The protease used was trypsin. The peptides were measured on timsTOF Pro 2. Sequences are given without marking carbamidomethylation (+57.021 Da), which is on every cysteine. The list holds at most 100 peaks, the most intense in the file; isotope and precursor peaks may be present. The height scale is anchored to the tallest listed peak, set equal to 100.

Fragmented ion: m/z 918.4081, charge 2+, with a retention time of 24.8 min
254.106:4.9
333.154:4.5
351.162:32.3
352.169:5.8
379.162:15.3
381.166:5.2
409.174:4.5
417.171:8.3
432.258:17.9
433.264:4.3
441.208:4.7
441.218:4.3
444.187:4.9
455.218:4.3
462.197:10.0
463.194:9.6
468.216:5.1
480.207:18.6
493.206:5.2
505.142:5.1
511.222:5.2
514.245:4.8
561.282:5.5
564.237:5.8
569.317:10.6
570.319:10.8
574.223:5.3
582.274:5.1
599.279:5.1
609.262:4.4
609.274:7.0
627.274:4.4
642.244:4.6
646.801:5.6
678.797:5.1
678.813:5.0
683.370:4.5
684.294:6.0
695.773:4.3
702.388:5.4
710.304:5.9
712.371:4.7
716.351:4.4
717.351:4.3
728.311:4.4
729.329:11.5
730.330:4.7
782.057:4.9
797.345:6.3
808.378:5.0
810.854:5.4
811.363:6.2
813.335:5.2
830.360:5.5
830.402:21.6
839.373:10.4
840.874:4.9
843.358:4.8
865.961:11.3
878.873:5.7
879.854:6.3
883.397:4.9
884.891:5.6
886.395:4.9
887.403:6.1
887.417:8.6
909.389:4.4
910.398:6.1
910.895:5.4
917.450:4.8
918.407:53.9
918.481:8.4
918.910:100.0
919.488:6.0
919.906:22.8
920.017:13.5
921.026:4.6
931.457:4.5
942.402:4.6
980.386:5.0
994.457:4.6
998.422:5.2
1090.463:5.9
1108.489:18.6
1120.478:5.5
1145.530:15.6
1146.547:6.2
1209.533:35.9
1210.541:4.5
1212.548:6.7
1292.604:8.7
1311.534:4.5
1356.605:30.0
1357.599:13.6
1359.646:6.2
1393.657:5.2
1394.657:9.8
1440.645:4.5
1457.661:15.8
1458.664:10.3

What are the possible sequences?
{"ASGYTFTDYNM[+15.9949]HWVK": 0.99}

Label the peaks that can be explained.
918.910: p^2 M+1
918.407: p^2
1209.533: y9
1356.605: y10
830.402: y6
480.207: b5
1108.489: y8
432.258: y3
1457.661: y11
1145.530: y9-64
379.162: b4
1357.599: y10 M+1
729.329: y11^2
569.317: y4
839.373: y13^2
1458.664: y11 M+1
462.197: b5-18
1292.604: y10-64
811.363: y12^2 M+1
710.304: b7-18
1090.463: y8-18
1120.478: b10
830.360: y13-18^2
810.854: y12^2
1393.657: y11-64
599.279: a6
678.813: y10^2
843.358: b8
1210.541: y9 M+1
1440.645: y11-17
409.174: internal SGYT
609.262: b6-18
627.274: b6
716.351: y5
728.311: b7
909.389: p-18^2
433.264: y3 M+1

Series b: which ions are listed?
b4, b5, b6, b7, b8 and b10.

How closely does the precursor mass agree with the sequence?
Calculation gives m/z 918.4065, hence an error of +1.7 ppm.

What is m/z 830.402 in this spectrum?
Identity of m/z 830.402: y6 - the last 6 residues (NMHWVK), charge 1+.